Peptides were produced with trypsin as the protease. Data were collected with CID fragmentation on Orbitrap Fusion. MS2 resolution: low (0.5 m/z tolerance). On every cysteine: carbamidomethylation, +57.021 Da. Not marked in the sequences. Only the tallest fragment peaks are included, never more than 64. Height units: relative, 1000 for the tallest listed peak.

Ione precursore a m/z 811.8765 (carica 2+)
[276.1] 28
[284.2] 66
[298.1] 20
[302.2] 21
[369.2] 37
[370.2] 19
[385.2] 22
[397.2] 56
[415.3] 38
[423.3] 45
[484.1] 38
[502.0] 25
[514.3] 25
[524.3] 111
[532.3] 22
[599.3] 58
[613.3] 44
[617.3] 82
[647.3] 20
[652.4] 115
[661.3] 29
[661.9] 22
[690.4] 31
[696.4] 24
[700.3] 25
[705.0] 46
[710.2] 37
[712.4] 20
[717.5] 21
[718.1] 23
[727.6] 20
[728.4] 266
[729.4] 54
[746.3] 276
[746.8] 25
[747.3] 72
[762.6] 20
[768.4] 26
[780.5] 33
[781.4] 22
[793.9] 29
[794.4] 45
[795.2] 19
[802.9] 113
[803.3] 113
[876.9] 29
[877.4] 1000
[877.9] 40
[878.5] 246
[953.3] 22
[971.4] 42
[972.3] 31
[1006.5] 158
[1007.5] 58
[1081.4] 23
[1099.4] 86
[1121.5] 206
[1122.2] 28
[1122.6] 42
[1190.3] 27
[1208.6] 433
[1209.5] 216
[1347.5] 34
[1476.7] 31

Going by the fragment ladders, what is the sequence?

The 2+ precursor at m/z 811.8765 corresponds to a neutral mass of 1621.738 Da.

For the y series, read from the C-terminus and start from water plus a proton (19.018):
y2 276.1: +257.1 = tentatively A + W, or C(+57.02) + P, or E + K/Q, or R + T, order unknown
y3 423.3: +147.2 = F
y4 524.3: +101.0 = T
y5 652.4: +128.1 = K/Q
y 780.5: +128.1 = tentatively K/Q, or A + G, order unknown
y 877.4: +96.9 = P
y 1006.5: +129.1 = E
y 1121.5: +115.0 = D
y 1208.6: +87.1 = S
From the end of the y ladder to the whole peptide (MH+): 414.1 = a gap (residues unknown)

b-ion series, N-terminus onward, starting at 1.007 (a proton):
b 302.2: +301.2 = tentatively D + W, order unknown
b 415.3: +113.1 = L/I
b 617.3: +202.0 = tentatively A + M, or D + S, or T + T, order unknown
b 746.3: +129.0 = E
b 971.4: +225.1 = tentatively K/Q + P, order unknown
b 1099.4: +128.0 = K/Q
b 1347.5: +248.1 = tentatively F + T, or M(+15.99) + T, order unknown
b 1476.7: +129.2 = E
Mass difference, last b ion to MH+ minus H2O: 128.0 = K/Q

Sequence with mass gaps: [gap 301.2]LSDEP[gap 128.1](K/Q)TFE(K/Q). Read L as L or I.

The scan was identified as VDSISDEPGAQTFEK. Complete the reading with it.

- VDS: calculated 301.127, observed 301.2
- GA: calculated 128.059, observed 128.1
The whole peptide comes to 1621.747 Da, against 1621.738 measured.

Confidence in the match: near certain
Assignments: 276.1 y2, 423.3 y3, 524.3 y4, 652.4 y5, 780.5 y7, 877.4 y8, 1006.5 y9, 1121.5 y10, 1208.6 y11, 661.3 y12²⁺, 705.0 y13²⁺, 302.2 b3, 415.3 b4, 617.3 b6, 746.3 b7, 971.4 b10, 1099.4 b11, 1347.5 b13, 1476.7 b14, 284.2 b3-H2O, 397.2 b4-H2O, 599.3 b6-H2O, 728.4 b7-H2O, 1081.4 b11-H2O, 802.9 precursor-H2O²⁺, 729.4 b7-H2O iso1, 972.3 b10 iso1, 1007.5 y9 iso1, 1209.5 y11 iso1